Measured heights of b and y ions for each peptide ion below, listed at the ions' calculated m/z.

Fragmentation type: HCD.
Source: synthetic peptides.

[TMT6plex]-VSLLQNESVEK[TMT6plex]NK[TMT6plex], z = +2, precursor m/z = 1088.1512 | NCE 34
(329.239,88) = b1
(376.276,62) = y1
(416.271,75) = b2
(490.319,38) = y2
(529.355,100) = b3
(581.863,12) = y6^2
(642.439,100) = b4
(770.497,62) = b5
(823.978,25) = y10^2
(847.577,50) = y3
(880.520,12) = y11^2
(884.540,38) = b6
(900.517,25) = b12^2
(924.036,50) = y12^2
(976.619,50) = y4
(1013.583,50) = b7
(1100.615,12) = b8
(1162.720,38) = y6
(1199.683,12) = b9
(1291.762,12) = y7
(1328.726,12) = b10
(1405.805,25) = y8
(1533.864,25) = y9

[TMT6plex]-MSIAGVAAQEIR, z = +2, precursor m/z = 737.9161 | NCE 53
(175.119,100) = y1
(288.203,54) = y2
(361.211,77) = b1
(417.246,4) = y3
(422.238,2) = y8^2
(448.243,90) = b2
(545.304,2) = y4
(561.327,44) = b3
(616.341,2) = y5
(632.364,37) = b4
(687.378,2) = y6
(689.385,80) = b5
(788.454,20) = b6
(843.468,2) = y8
(859.491,6) = b7

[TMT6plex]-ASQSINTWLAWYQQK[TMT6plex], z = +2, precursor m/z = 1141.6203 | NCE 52
(301.207,100) = b1
(376.276,32) = y1
(388.239,79) = b2
(504.334,9) = y2
(516.298,99) = b3
(603.330,89) = b4
(632.393,3) = y3
(716.414,20) = b5
(830.457,30) = b6
(931.505,10) = b7

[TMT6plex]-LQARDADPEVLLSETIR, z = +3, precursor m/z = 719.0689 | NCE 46
(175.119,62) = y1
(288.203,11) = y2
(343.254,43) = b1
(349.729,12) = b4^2
(389.251,16) = y3
(407.243,35) = b5^2
(442.761,6) = b6^2
(471.313,54) = b2
(500.275,100) = b7^2
(518.293,4) = y4
(542.350,24) = b3
(548.801,6) = b8^2
(605.325,11) = y5
(613.322,29) = b9^2
(662.857,6) = b10^2
(718.409,10) = y6
(719.399,5) = b11^2
(813.478,5) = b5
(831.493,9) = y7
(884.515,2) = b6
(930.562,7) = y8
(999.542,23) = b7
(1059.604,2) = y9
(1156.657,15) = y10
(1225.637,4) = b9

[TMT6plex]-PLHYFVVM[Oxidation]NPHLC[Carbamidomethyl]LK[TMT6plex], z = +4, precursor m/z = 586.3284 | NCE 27
(289.187,95) = b3^2
(325.199,1) = y3^2
(370.718,100) = b4^2
(376.276,11) = y1
(381.741,3) = y4^2
(440.307,26) = b2
(444.252,68) = b5^2
(450.270,5) = y5^2
(452.916,4) = y9^3
(485.939,3) = y10^3
(489.360,8) = y2
(493.787,35) = b6^2
(498.797,16) = y6^2
(527.613,14) = b11^3
(534.961,4) = y11^3
(543.321,8) = b7^2
(555.818,7) = y7^2
(565.308,7) = b12^3
(577.366,70) = b3
(589.316,11) = y12^3
(616.839,5) = b8^2
(618.651,4) = b13^3
(629.336,28) = y8^2
(635.002,2) = y13^3
(649.390,19) = y3
(673.860,6) = b9^2
(678.870,53) = y9^2
(728.404,54) = y10^2
(740.429,6) = b4
(762.474,9) = y4
(790.916,2) = b11^2
(801.939,47) = y11^2
(883.470,12) = y12^2
(887.498,1) = b5
(899.533,2) = y5
(986.566,1) = b6
(996.586,5) = y6
(1110.629,1) = y7

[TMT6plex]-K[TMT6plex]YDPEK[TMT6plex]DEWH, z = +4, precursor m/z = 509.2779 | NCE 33
(156.077,52) = y1
(294.218,2) = b1^2
(342.156,8) = y2
(375.749,1) = b2^2
(433.263,100) = b3^2
(471.199,1) = y3
(472.245,1) = y5^2
(483.629,3) = b6^3
(521.971,26) = b7^3
(546.310,2) = b5^2
(564.985,51) = b8^3
(585.293,16) = y7^2
(627.012,24) = b9^3
(782.453,1) = b7^2
(846.974,3) = b8^2
(865.518,2) = b3

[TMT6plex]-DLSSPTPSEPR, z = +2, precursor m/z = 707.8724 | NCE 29
(175.119,5) = y1
(272.172,100) = y2
(345.197,17) = b1
(458.281,10) = b2
(545.313,7) = b3
(585.299,5) = y5
(632.345,12) = b4
(783.400,7) = y7
(830.446,7) = b6
(870.432,3) = y8
(957.464,4) = y9
(1014.531,1) = b8
(1070.548,4) = y10
(1143.573,17) = b9

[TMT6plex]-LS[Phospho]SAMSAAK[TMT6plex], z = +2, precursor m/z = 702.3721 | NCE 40
(343.254,47) = b1
(376.276,100) = y1
(447.313,32) = y2
(518.350,21) = y3
(605.382,27) = y4
(668.322,3) = b4
(736.422,19) = y5
(799.362,2) = b5
(807.460,10) = y6
(894.492,13) = y7

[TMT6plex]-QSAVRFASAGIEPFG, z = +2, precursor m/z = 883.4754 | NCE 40
(223.108,92) = y2
(320.160,73) = y3
(358.229,33) = b1
(445.261,20) = b2
(516.298,48) = b3
(538.806,12) = b8^2
(574.325,14) = b9^2
(602.835,100) = b10^2
(615.366,27) = b4
(659.377,30) = b11^2
(723.899,36) = b12^2
(771.467,7) = b5
(772.425,8) = b13^2
(1076.605,4) = b8
(1147.642,5) = b9
(1204.664,31) = b10
(1317.748,9) = b11
(1408.722,8) = y14
(1446.790,13) = b12

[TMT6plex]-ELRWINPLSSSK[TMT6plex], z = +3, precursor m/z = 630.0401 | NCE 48
(314.703,100) = b3^2
(359.213,73) = b1
(376.276,57) = y1
(407.742,15) = b4^2
(463.308,44) = y2
(464.284,16) = b5^2
(472.297,44) = b2
(521.306,44) = b6^2
(550.340,37) = y3
(569.832,31) = b7^2
(626.374,6) = b8^2
(628.398,21) = b3
(637.372,77) = y4
(669.890,4) = b9^2
(750.456,17) = y5
(814.477,4) = b4
(847.509,21) = y6
(927.561,7) = b5
(961.552,2) = y7
(1041.604,16) = b6

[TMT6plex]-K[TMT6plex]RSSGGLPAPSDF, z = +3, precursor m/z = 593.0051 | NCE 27
(166.086,9) = y1
(281.113,9) = y2
(368.145,2) = y3
(465.198,31) = y4
(516.322,1) = b6^2
(572.864,24) = b7^2
(621.390,7) = b8^2
(633.288,3) = y6
(656.909,100) = b9^2
(748.951,11) = b11^2
(806.465,13) = b12^2

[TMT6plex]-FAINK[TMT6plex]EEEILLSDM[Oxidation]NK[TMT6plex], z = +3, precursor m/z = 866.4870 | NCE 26
(376.276,9) = y1
(377.239,7) = b1
(448.276,4) = b2
(476.752,4) = y6^2
(490.319,11) = y2
(516.834,6) = b5^2
(533.294,4) = y7^2
(561.360,6) = b3
(581.355,15) = b6^2
(637.354,26) = y3
(645.877,22) = b7^2
(710.398,37) = b8^2
(752.381,15) = y4
(766.940,63) = b9^2
(823.482,100) = b10^2
(839.413,52) = y5
(880.024,94) = b11^2
(923.540,28) = b12^2
(952.497,30) = y6
(981.053,52) = b13^2
(1019.051,7) = y13^2
(1054.571,7) = b14^2
(1065.581,15) = y7
(1075.593,6) = y14^2
(1111.111,11) = y15^2
(1111.593,15) = b15^2
(1307.708,4) = y9
(1436.750,4) = y10
(1532.872,4) = b9

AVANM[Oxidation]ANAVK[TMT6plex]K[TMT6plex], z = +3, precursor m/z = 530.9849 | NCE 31
(171.113,26) = b2
(242.150,8) = b3
(367.270,25) = y2^2
(376.276,21) = y1
(416.805,27) = y3^2
(452.323,34) = y4^2
(509.345,72) = y5^2
(544.863,100) = y6^2
(618.381,27) = y7^2
(675.402,20) = y8^2
(710.921,51) = y9^2

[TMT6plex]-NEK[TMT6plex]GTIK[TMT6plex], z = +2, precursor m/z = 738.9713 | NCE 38
(344.213,32) = b1
(376.276,100) = y1
(473.256,39) = b2
(489.360,23) = y2
(494.795,14) = b5^2
(502.847,35) = y5^2
(551.337,13) = b6^2
(567.368,21) = y6^2
(590.407,12) = y3
(647.429,43) = y4
(830.514,32) = b3
(887.535,16) = b4
(988.583,25) = b5
(1004.687,19) = y5
(1101.667,22) = b6
(1133.729,8) = y6